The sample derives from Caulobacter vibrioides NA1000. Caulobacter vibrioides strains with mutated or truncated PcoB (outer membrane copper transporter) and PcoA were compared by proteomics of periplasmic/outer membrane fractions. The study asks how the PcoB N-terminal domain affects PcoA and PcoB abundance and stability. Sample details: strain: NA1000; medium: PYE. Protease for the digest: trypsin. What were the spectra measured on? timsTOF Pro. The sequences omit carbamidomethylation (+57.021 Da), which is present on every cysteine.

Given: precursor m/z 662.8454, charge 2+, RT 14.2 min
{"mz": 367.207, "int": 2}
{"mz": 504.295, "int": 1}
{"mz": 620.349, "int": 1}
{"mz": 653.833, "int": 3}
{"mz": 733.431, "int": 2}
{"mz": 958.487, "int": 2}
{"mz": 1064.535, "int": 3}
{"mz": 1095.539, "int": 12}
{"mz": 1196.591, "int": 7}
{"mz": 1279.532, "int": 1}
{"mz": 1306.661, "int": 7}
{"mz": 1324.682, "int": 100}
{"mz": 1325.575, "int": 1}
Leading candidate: KTHGPVLSEDNK
Probability correct: 99%
Lower-ranked matches: none
Chemical formula: C56H93N17O20; Monoisotopic mass: 1323.6783 Da; Error: -1.5 ppm; Explained intensity: 93%; Protein: NADH-quinone oxidoreductase subunit D (nuoD, Q9A6X4); Measured neutral mass: 1323.676 Da
Peak identities: 367.207: b3; 620.349: b6; 653.833: precursor-H2O²⁺; 733.431: b7; 958.487: y9; 1064.535: b10; 1095.539: y10; 1196.591: y11; 1324.682: precursor